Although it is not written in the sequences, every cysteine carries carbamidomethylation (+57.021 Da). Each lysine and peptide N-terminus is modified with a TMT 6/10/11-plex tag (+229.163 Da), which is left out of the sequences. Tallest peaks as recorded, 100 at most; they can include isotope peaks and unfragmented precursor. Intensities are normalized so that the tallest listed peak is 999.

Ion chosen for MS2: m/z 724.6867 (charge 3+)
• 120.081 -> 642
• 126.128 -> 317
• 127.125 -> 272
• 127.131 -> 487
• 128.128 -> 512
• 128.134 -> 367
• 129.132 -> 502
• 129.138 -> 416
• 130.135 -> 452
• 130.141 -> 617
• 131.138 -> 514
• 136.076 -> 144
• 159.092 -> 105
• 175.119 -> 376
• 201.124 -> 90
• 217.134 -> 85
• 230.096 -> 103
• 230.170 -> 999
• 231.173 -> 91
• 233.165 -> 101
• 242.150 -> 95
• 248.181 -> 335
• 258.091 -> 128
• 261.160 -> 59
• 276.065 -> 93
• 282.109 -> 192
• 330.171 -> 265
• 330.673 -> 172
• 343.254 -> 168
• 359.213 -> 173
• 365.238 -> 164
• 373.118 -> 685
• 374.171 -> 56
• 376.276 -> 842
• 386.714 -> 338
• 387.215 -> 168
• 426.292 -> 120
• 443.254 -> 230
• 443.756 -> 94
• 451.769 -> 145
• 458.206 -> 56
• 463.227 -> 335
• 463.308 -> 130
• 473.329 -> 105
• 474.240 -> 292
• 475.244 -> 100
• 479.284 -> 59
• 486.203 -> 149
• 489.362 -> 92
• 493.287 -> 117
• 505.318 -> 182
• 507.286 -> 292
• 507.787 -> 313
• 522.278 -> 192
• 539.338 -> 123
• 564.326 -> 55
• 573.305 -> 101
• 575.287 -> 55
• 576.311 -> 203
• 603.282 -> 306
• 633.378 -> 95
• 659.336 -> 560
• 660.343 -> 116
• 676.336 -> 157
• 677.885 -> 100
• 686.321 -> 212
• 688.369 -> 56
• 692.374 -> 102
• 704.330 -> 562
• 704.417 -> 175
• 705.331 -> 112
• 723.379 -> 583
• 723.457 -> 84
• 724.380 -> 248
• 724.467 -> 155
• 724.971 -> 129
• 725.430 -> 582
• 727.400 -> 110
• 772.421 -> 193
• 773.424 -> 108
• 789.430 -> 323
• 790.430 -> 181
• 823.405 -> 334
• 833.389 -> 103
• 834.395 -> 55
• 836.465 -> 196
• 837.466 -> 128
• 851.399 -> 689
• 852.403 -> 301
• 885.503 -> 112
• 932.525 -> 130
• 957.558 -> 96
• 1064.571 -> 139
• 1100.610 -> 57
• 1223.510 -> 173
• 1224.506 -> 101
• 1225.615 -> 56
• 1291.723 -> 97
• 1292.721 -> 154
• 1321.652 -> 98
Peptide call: EDETFPCDLIFLSSNR
Match probability: 0.99
Molecular formula: C92[13C]4H147N22[15N]O32S
Explained intensity: 54%
Backbone bonds with an ion: 11 of 15
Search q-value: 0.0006
Peaks accounted for: 120.081 immonium F; 126.128 tag reporter; 127.125 tag reporter; 127.131 tag reporter; 128.128 tag reporter; 128.134 tag reporter; 129.132 tag reporter; 129.138 tag reporter; 130.135 tag reporter; 130.141 tag reporter; 131.138 tag reporter; 175.119 y1; 230.170 intact tag; 231.173 intact tag iso1; 359.213 b1; 373.118 internal PCD; 463.227 y4; 474.240 b2; 475.244 b2 iso1; 486.203 internal PCDL; 575.287 a3; 576.311 y5; 603.282 b3; 676.336 a4; 686.321 b4-H2O; 704.330 b4; 705.331 b4 iso1; 823.405 a5; 833.389 b5-H2O; 834.395 b5-H2O iso1; 836.465 y7; 837.466 y7 iso1; 851.399 b5; 852.403 b5 iso1; 932.525 y8-NH3; 1064.571 y9; 1223.510 b8; 1224.506 b8 iso1; 1321.652 y11

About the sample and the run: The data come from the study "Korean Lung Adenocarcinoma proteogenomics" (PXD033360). The sample analysed here came from Homo sapiens. Sample conditions: material: lung tissue; clinical group: never-smoker lung adenocarcinoma without EGFR or ALK alteration; extract: tryptic peptides, high-pH reversed-phase fraction, global proteome; fraction: 3. Digestion: trypsin. The spectra come from Q Exactive, and fragmentation was by HCD.